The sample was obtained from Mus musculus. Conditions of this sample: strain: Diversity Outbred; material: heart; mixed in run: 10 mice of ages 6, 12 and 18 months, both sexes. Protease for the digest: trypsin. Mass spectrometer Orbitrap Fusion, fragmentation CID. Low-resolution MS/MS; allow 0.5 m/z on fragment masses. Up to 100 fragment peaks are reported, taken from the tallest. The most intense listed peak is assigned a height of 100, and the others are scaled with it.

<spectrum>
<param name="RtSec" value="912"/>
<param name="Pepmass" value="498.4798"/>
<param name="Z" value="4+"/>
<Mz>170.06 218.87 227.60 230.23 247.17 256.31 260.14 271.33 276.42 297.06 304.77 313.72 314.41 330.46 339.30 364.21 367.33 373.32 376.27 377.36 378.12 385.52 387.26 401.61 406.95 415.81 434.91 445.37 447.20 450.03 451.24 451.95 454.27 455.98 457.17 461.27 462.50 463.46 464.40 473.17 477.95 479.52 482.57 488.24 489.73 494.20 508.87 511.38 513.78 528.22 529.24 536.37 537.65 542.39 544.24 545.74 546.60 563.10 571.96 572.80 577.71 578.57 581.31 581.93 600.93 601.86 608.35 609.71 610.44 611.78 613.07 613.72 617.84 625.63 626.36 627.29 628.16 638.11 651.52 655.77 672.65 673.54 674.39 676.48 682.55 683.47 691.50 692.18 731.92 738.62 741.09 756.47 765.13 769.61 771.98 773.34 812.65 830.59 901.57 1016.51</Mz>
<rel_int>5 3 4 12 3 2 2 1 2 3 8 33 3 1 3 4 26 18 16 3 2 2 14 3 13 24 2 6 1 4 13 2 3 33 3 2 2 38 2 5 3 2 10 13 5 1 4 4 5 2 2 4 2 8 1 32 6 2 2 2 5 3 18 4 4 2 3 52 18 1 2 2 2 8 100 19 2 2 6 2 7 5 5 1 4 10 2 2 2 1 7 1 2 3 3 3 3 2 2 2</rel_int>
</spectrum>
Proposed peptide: unidentified